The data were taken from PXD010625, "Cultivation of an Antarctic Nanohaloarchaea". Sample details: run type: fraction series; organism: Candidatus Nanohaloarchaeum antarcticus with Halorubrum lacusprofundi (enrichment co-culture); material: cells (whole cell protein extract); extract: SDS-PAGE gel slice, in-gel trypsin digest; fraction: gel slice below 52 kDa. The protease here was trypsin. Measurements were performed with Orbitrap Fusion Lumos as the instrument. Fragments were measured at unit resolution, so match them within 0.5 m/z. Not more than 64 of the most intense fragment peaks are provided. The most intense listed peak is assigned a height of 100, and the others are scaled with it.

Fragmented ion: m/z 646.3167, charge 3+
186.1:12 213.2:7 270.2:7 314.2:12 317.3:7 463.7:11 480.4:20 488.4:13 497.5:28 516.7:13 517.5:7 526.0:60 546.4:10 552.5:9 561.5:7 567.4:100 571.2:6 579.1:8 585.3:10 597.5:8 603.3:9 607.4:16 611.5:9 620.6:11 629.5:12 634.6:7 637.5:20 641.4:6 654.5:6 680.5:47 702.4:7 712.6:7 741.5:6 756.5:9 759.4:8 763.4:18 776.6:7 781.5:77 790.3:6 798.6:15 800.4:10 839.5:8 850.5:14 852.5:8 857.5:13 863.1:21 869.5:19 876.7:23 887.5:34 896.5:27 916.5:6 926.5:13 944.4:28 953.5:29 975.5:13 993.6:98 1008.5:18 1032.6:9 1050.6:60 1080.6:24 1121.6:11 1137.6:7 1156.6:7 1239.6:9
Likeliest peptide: GQGVK[+57.0215]NDTSPDTISYAAR [0.35]; GQGVKND[+57.0215]TSPDTISYAAR [0.30]
Measured neutral mass: 1935.928 Da
What each peak is, taking the likeliest candidate: 567.4: y5 | 993.6: y9 | 781.5: y7 | 680.5: y6 | 944.4: b9 | 497.5: y9++ | 896.5: y8 | 1080.6: y10 | 876.7: y16++ | 480.4: y4 | 798.6: y14++ | 488.4: y9-H2O++ | 857.5: b8 | 975.5: y9-H2O | 926.5: b9-H2O | 314.2: a4 | 629.5: b12++ | 186.1: b2 | 620.6: b12-H2O++ | 756.5: b7 | 1239.6: b12-H2O | 1156.6: b11 | 317.3: y3 | 641.4: b6